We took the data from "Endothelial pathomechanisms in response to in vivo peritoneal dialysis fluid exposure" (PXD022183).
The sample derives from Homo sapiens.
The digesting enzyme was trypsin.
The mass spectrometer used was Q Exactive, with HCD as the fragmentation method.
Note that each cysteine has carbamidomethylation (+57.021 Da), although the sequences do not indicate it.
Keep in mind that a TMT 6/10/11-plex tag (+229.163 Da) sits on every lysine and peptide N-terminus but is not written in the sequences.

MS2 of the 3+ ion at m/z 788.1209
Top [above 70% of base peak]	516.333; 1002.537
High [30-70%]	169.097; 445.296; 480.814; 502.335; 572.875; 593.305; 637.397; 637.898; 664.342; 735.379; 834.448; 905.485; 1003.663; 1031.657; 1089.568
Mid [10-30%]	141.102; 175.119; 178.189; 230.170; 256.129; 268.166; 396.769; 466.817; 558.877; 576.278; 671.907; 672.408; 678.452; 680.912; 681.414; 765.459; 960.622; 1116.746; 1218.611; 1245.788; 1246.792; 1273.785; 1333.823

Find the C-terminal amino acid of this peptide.
R, arginine.

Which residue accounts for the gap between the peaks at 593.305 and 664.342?
The spacing comes out at 71.037. That corresponds to alanine (A), residue mass 71.037.

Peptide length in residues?
Its length is 21 residues.

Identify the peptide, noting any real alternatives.
VRPLPPAAIESPAVAAPAYSR [almost certain, 99%]

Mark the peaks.
| m/z | ion |
|---|---|
| 141.102 | internal PA-CO |
| 169.097 | internal PA |
| 175.119 | y1 |
| 230.170 | cleaved tag |
| 256.129 | internal SPA |
| 268.166 | internal PAV |
| 396.769 | b5++ |
| 445.296 | b6++ |
| 480.814 | b7++ |
| 516.333 | b8++ |
| 572.875 | b9++ |
| 576.278 | y5-NH3 |
| 593.305 | y5 |
| 637.397 | b10++ |
| 637.898 | b10++ M+1 |
| 664.342 | y6 |
| 671.907 | b11-H2O++ |
| 672.408 | b11-H2O++ M+1 |
| 678.452 | b4-NH3 |
| 680.912 | b11++ |
| 681.414 | b11++ M+1 |
| 735.379 | y7 |
| 834.448 | y8 |
| 905.485 | y9 |
| 960.622 | b7 |
| 1002.537 | y10 |
| 1003.663 | a8 |
| 1031.657 | b8 |
| 1089.568 | y11 |
| 1218.611 | y12 |
| 1245.788 | a10 |
| 1246.792 | a10 M+1 |
| 1273.785 | b10 |

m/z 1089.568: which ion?
That's y11 at m/z 1089.568, in other words the last 11 residues (SPAVAAPAYSR), charge 1+.

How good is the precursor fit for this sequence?
With a calculated m/z of 788.1197, the error comes to +1.6 ppm.